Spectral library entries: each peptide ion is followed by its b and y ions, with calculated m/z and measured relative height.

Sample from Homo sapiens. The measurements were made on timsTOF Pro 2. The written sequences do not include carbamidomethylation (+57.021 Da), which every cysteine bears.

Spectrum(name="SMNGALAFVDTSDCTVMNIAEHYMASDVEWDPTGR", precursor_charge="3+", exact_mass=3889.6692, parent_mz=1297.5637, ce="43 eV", mz=[461.181,645.302,731.347,1443.112,1466.616,1550.160,1623.694], RelativeIntensity=[75,84,100,30,30,16,14], annotation=["b5","b7","y6","y25(2+)","b27(2+)","y27(2+)","y28(2+)"])

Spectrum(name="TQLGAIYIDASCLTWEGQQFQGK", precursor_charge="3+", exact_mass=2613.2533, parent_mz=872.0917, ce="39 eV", mz=[204.134,230.114,332.193,343.198,400.219,461.225,471.256,479.261,554.265,584.340,607.320,735.378,747.404,792.400,860.488,921.442,975.515,1015.967,1046.552,1107.522,1133.584,1208.569,1293.614,1568.716], RelativeIntensity=[32,17,49,44,31,14,30,42,97,89,31,14,100,76,14,46,48,85,85,79,39,62,68,14], annotation=["y2","b2","y3","b3","b4","y8(2+)","b5","y4","y9(2+)","b6","y5","y6","b7","y7","b8","y8","b9","y17(2+)","b10","y9","b11","y10","b12","y13"])

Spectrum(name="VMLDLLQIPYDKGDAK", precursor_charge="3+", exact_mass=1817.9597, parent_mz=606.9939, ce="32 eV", mz=[231.116,447.222,459.227,518.293,624.335,633.320,738.391,794.933,796.384,893.436,1006.520,1134.579,1247.663,1475.774], RelativeIntensity=[42,46,11,100,31,31,22,80,21,53,48,9,9,9], annotation=["b2","y8(2+)","b4","y5","y11(2+)","y6","y13(2+)","y14(2+)","y7","y8","y9","y10","y11","y13"])

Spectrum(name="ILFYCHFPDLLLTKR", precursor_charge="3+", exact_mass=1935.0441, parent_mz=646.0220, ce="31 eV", mz=[315.719,374.244,404.262,478.300,517.346,537.307,551.835,620.364,630.430,700.379,781.911,855.445,858.541,911.987,955.594,1239.721,1306.629], RelativeIntensity=[48,74,22,35,30,20,100,32,11,92,23,27,9,26,63,19,17], annotation=["y5(2+)","b3","y3","y8(2+)","y4","b4","y9(2+)","y10(2+)","y5","y11(2+)","y12(2+)","y13(2+)","y7","y14(2+)","y8","y10","b10"])

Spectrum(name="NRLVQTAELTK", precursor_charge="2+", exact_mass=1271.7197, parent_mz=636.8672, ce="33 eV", mz=[248.160,271.151,361.245,483.304,490.287,561.324,611.362,662.372,712.410,783.447,790.430,912.490,1025.574,1126.621], RelativeIntensity=[29,49,68,30,31,55,34,66,100,38,11,11,40,37], annotation=["y2","b2","y3","b4","y4","y5","b5","y6","b6","b7","y7","b8","b9","b10"])